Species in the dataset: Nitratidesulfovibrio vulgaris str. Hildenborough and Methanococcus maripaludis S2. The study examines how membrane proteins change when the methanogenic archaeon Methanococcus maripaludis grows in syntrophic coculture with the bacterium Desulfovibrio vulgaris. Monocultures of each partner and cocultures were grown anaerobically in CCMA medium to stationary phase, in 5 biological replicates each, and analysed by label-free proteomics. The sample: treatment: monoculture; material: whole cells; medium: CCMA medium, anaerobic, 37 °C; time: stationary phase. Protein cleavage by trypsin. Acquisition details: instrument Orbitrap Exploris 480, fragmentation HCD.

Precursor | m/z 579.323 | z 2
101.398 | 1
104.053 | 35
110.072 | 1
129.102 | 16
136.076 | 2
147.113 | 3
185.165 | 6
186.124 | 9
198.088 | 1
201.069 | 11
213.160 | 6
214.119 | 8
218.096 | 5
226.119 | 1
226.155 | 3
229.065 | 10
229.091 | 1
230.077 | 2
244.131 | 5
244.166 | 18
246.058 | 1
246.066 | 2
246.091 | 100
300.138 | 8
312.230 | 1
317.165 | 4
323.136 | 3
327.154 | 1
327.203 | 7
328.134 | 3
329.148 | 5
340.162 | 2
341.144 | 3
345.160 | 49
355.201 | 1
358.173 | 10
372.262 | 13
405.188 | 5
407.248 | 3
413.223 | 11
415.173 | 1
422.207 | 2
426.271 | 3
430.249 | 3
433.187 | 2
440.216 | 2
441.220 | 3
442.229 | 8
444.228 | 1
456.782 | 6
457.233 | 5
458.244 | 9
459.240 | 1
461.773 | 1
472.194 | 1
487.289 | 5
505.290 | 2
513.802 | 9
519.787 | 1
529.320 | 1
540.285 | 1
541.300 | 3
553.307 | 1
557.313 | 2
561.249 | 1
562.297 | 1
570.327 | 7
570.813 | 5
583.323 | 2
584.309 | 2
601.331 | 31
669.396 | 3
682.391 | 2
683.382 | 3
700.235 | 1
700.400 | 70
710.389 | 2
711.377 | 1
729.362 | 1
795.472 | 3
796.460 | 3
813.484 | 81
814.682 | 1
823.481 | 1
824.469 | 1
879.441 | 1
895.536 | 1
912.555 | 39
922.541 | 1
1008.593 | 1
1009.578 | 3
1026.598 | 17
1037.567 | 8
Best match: MNVLVNDKPK
Chance of being right: 99%
Chemical formula: C50H88N14O15S
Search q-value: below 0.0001
Source protein: UPF0288 protein MMP0154 (MMP0154, Q6M0W4)
Residues: 1-10
Taxon: Methanococcus maripaludis
Order taken from the database: none
Peak assignments:
104.053 immonium M
129.102 y1-H2O
147.113 y1
185.165 internal-VL-CO
186.124 internal-NV-CO
213.160 internal-VL
214.119 internal-NV
218.096 a2
226.155 y2-H2O
229.065 b2-NH3
230.077 internal-ND
244.131 internal-DK
244.166 y2
246.091 b2
312.230 internal-VLV
317.165 a3
327.203 internal-NVL
328.134 b3-NH3
329.148 internal-VND
345.160 b3
358.173 internal-NDK
372.262 y3
407.248 y7 2+
426.271 internal-NVLV
430.249 a4
441.220 b4-NH3
442.229 internal-LVND
456.782 y8 2+
458.244 b4
487.289 y4
505.290 y9-NH3 2+
513.802 y9 2+
529.320 a5
540.285 b5-NH3
557.313 b5
570.813 parent-NH3 2+
583.323 y5-H2O
584.309 y5-NH3
601.331 y5
682.391 y6-H2O
700.400 y6
795.472 y7-H2O
796.460 y7-NH3
813.484 y7
912.555 y8
1008.593 y9-H2O
1009.578 y9-NH3
1026.598 y9